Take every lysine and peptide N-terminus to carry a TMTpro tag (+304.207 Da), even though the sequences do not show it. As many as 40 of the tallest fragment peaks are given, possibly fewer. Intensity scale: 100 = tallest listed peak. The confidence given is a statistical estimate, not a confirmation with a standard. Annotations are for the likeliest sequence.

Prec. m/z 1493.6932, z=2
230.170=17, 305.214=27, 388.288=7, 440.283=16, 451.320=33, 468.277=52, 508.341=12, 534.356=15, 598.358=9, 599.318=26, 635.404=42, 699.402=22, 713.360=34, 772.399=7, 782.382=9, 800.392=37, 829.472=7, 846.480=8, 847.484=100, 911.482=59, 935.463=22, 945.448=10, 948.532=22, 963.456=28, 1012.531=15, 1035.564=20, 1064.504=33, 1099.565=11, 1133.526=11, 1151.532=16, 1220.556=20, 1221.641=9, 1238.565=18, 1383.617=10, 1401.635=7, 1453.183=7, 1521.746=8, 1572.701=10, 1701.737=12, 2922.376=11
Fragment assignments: y1 +K at 451.320, y2 +M[Oxidation] at 598.358, y3 +T at 699.402, y5 +PD at 911.482, y6 +T at 1012.531, y7 +S at 1099.565, b1 +Y at 468.277, b2 +M at 599.318, b3 +N at 713.360, b4 +S at 800.392, b5 +Y at 963.456, b6 +T at 1064.504, b7 +S at 1151.532, b8 +S at 1238.565, b9 +Y at 1401.635, b11 +GN at 1572.701, b12 +E at 1701.737, y2-CH4SO at 534.356, y3-CH4SO at 635.404, y5-CH4SO at 847.484, y6-CH4SO at 948.532, y7-CH4SO at 1035.564, y8-CH4SO at 1221.641, y11-CH4SO at 1521.746, b4-H2O at 782.382, b5-H2O at 945.448, b7-H2O at 1133.526, b8-H2O at 1220.556, b9-H2O at 1383.617, a1 at 440.283, a4 at 772.399, a5 at 935.463, whole tag at 305.214
Peptide call: YMNSYTSSYGNEWSTPDTM[Oxidation]K (firm, 99%)
Mods: oxidation on M19 | Formula: C118[13C]14H194N26[15N]4O44S2 | Mass error: +2.0 ppm | Intensity explained: 92% | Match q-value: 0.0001 | Protein match: Tripartite motif-containing protein 29 (Trim29, Q8R2Q0) | Position in protein: 450-469 | Taxon: Mus musculus | Precursor neutral mass: 2985.372 Da | Stretches of unproven order: G10-N11, P16-D17

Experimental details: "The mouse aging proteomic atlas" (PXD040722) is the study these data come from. This one is from Mus musculus. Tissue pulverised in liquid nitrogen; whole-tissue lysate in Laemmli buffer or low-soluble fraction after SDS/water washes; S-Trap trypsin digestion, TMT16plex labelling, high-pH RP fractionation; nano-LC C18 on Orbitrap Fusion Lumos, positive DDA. Protein digestion was performed with trypsin. For these measurements the instrument was Orbitrap Fusion Lumos.